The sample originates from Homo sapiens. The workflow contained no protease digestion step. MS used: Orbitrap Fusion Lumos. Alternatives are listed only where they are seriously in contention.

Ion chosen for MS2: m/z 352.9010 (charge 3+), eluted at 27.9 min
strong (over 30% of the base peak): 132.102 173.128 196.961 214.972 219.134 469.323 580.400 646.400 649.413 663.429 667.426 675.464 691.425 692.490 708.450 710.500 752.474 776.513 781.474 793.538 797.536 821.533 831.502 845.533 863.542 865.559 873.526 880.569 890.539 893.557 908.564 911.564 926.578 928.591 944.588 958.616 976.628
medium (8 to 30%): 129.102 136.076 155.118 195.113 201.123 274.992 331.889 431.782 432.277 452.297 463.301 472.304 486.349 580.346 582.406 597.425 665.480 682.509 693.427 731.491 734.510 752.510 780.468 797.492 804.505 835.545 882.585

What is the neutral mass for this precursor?
By the relation M = (m/z − 1.00728) × 3, M is 1055.681 Da.

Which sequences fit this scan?
KLRAKLQSL [very strong, 99%]

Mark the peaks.
y1 (132.102), y2 (219.134), y8 (928.591), b4 (469.323), b5 (597.425), b6 (710.500), b8^2 (463.301), y2-H2O (201.123), y7-H2O (797.492), y8-NH3 (911.564), b4-NH3 (452.297), b6-H2O (692.490), b7-NH3 (821.533), b8-NH3 (908.564), a6 (682.509)

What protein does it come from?
Sperm-associated antigen 5 (SPAG5, Q96R06), residues 552 to 560.

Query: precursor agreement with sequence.
The calculated m/z comes out at 352.9011, for an error of -0.3 ppm.

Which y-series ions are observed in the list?
y1, y2 and y8.